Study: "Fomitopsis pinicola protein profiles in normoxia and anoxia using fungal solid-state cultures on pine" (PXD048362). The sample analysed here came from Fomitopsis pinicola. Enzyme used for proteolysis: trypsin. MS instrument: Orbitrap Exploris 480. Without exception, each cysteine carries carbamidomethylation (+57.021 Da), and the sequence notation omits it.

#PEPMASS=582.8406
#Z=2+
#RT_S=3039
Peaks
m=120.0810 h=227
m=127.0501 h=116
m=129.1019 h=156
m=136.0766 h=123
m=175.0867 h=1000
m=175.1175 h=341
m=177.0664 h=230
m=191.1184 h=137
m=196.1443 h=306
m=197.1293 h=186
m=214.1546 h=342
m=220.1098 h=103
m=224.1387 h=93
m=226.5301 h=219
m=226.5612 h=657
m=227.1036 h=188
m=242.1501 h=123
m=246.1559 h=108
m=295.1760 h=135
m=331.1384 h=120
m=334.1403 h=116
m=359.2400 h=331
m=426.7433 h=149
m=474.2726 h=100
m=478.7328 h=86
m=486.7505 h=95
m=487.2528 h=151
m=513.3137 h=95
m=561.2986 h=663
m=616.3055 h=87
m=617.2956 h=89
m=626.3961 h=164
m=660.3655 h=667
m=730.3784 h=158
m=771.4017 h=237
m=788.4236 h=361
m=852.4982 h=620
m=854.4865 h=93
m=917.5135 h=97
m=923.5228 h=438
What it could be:
  QIAPEILQPR (99%)
PTMs: none
Chemical formula: C52H89N15O15
Mass error: +0.3 ppm
Cleavages seen: 5 of 9
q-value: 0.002
Protein: Aminoglycoside phosphotransferase domain-containing protein (FOMPIDRAFT_1029701, S8FJX8)
Measured neutral mass: 1163.667 Da
Order taken from the database: Q1-I2, P4-E5, L7-P9
Assigned peaks: 175.12 (y(1)), 513.31 (y(4)), 626.40 (y(5)), 852.50 (y(7)), 426.74 (y(7) 2+), 923.52 (y(8)), 242.15 (b(2)), 224.14 (b(2)-H2O), 295.18 (b(3)-H2O), 214.15 (a(2))